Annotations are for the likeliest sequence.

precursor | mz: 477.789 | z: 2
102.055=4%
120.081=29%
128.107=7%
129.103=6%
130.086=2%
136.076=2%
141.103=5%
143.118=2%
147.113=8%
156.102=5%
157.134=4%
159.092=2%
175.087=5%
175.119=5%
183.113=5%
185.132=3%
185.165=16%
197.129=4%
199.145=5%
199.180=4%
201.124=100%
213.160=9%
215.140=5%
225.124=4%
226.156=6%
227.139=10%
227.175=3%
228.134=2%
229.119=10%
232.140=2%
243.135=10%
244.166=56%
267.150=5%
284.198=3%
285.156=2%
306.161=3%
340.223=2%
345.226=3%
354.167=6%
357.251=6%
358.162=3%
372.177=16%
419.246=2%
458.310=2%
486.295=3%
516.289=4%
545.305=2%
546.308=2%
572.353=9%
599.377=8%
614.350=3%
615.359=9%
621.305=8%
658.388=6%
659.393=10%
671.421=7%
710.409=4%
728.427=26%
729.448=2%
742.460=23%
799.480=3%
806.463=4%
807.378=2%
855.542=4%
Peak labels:
- 175.119: y1
- 232.140: y2
- 516.289: y5
- 615.359: y6
- 799.480: y8
- 156.102: b1
- 227.139: b2
- 340.223: b3
- 128.107: a1
- 199.145: a2
ID: [Acetyl]-LAIVQVGGR
Est. probability: 40%

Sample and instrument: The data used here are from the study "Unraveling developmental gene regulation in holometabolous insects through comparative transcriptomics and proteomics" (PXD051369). The sample is from Bombyx mori. Conditions of this sample: material: whole animal; time: pupa, day 3 post-pupation; stage: pupa. Protease used: trypsin. Instrument used: Orbitrap Exploris 480. Fragmentation used: HCD.